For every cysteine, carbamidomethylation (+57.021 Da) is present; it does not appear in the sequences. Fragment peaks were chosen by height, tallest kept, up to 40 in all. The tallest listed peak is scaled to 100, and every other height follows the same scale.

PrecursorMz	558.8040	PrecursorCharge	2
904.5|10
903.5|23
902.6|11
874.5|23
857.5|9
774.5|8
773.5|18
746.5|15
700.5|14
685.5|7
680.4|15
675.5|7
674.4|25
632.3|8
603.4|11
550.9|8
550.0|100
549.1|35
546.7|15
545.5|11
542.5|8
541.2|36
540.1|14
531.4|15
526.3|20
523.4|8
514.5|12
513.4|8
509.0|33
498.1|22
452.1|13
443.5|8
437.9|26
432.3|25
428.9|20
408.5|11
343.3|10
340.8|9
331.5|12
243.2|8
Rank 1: LEQNTVTGVR, 99%
PTMs: none | Theoretical neutral mass: 1115.5935 Da | Mass error: -0.0 ppm | Matched intensity: 36% | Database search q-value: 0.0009 | Neutral mass: 1115.593 Da
Matched peaks: 550.0 parent-H2O++, 437.9 y(8)++, 432.3 y(4), 874.5 y(8), 746.5 y(7), 531.4 y(5), 343.3 a(3), 857.5 y(8)-NH3, 632.3 y(6), 243.2 b(2), 685.5 b(6)

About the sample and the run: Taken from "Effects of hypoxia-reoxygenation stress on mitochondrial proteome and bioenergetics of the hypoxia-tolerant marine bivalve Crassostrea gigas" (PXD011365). Sample source (organism): Magallana gigas. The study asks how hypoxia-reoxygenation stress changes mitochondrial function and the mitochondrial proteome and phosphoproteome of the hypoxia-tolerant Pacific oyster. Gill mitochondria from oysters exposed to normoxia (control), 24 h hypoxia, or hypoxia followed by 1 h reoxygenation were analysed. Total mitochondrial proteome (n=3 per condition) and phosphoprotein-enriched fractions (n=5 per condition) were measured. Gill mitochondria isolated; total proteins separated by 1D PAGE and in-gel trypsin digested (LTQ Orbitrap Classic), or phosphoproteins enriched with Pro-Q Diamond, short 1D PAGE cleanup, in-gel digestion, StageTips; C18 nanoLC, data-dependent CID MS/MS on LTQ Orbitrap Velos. The sample: material: gill mitochondria; extract: phosphoprotein-enriched mitochondrial proteins. Digested with trypsin. Fragment tolerance: 0.5 m/z.